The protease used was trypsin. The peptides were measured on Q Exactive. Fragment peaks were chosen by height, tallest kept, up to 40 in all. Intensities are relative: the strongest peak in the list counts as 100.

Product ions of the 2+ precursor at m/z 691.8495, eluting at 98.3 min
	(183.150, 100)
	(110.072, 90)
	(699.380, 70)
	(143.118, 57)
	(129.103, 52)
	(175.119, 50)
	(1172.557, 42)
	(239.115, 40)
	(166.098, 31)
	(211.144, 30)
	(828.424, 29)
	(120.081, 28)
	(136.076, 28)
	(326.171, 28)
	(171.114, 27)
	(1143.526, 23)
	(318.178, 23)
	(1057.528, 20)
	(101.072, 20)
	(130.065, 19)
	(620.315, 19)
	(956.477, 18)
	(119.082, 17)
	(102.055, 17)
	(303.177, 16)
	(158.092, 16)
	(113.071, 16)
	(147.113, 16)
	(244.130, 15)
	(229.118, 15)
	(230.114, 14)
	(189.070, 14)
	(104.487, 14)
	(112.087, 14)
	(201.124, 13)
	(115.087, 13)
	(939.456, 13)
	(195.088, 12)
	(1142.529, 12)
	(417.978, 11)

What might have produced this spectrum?
PLDTQEPENLAR - secure

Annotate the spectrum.
101.072 immonium Q, 102.055 immonium E, 112.087 immonium R-NH3, 158.092 y1-NH3, 175.119 y1, 183.150 a2, 211.144 b2, 326.171 b3, 699.380 y6, 828.424 y7, 939.456 y8-NH3, 956.477 y8, 1057.528 y9, 1172.557 y10